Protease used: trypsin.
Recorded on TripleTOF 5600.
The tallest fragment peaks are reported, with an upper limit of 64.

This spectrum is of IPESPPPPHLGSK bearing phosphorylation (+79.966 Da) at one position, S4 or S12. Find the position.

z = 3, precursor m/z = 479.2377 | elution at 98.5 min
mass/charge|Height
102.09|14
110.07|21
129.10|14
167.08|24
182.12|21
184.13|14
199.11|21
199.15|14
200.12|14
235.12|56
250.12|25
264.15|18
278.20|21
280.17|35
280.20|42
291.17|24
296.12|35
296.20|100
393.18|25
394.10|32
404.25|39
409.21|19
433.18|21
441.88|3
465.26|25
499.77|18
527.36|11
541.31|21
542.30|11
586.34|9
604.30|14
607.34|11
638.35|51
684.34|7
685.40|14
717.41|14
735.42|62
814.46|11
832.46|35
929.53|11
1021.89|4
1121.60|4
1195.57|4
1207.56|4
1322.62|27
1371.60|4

The site of modification is S4; the peptide is IPES[Phospho]PPPPHLGSK. For y4 at 404.25, y6 at 638.35 and y7 at 735.42, S4 gives a match and placement on S12 gives none.

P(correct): 0.99
Ion assignments:
y4	404.25
y5	541.31
y6	638.35
y7	735.42
y8	832.46
y9	929.53
y9^2	465.26
y12	1322.62
y1-H2O	129.10
y7-H2O	717.41
y8-H2O	814.46
y10-H3PO4^2	499.77
y11-H2O	1207.56
b4-H3PO4	409.21
int. PES[Phospho]	394.10
H immonium	110.07